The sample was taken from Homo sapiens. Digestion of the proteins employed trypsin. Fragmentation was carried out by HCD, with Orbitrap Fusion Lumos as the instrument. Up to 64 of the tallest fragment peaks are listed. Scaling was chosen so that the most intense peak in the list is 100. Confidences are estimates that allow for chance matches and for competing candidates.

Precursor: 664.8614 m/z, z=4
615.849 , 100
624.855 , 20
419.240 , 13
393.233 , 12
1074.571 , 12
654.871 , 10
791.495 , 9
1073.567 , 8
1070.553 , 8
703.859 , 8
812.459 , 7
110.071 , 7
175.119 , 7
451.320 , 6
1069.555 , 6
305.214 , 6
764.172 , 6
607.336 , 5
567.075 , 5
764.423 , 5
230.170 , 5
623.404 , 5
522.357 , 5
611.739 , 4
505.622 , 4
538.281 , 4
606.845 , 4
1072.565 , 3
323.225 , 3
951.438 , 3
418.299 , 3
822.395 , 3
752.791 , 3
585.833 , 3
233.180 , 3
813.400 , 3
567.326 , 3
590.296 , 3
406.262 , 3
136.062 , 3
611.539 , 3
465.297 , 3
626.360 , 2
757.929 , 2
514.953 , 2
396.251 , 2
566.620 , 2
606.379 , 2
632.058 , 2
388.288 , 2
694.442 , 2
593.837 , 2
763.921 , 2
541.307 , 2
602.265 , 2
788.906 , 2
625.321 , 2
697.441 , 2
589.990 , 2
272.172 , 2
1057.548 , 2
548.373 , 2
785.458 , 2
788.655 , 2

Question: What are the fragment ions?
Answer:
451.320 y1
522.357 y2
623.404 y3
694.442 y4
791.495 y5
396.251 y5++
406.262 b1
590.296 b8++
703.859 b11++
566.620 b14+++
606.379 y3-NH3
785.458 b5-H3PO4
393.233 b5-H3PO4++
541.307 b8-H3PO4++
626.360 b10-H3PO4++
654.871 b11-H3PO4++
110.071 H immonium
305.214 tag ion

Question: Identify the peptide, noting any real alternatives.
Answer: [TMTpro]-TRPGS[Phospho]PQALGGPHGPAPATAK[TMTpro] [0.98]